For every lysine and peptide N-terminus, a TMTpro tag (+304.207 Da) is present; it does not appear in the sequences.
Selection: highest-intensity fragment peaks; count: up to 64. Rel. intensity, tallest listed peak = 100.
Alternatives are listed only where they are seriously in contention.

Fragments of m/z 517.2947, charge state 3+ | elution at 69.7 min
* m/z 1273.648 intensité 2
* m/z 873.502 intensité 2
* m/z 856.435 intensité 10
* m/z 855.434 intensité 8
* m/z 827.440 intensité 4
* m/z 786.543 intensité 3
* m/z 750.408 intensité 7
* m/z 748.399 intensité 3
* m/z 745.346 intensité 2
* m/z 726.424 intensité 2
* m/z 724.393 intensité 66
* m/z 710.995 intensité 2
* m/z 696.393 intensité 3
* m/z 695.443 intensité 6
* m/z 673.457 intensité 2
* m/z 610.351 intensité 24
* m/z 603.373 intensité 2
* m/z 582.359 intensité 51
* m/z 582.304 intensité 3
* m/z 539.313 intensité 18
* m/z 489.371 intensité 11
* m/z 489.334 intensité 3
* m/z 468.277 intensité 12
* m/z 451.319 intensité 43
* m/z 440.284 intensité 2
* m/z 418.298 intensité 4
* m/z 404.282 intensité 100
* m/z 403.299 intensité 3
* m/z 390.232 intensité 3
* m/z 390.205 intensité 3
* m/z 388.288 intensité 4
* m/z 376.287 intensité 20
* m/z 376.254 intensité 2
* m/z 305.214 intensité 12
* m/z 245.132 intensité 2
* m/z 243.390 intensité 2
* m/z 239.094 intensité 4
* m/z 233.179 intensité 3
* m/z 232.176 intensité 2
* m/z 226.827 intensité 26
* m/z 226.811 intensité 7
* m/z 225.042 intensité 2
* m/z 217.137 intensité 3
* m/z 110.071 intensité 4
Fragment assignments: int. ML-CO (217.137), int. ML (245.132), cleaved tag (305.214), a1 (440.284), y1 (451.319), b1 (468.277), b2 (539.313), y2 (582.359), b3 (610.351), y3 (695.443), b4 (724.393), a5 (827.440), b5 (855.434)
Putative peptide: YAANMLMK (99%)
Formula: C57[13C]14H118N12[15N]4O17S2
Precursor error: -2.0 ppm
Bonds covered: 7 of 7
Neutral mass: 1548.862 Da

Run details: The proteins underwent trypsin digestion. Source instrument: Orbitrap Fusion Lumos.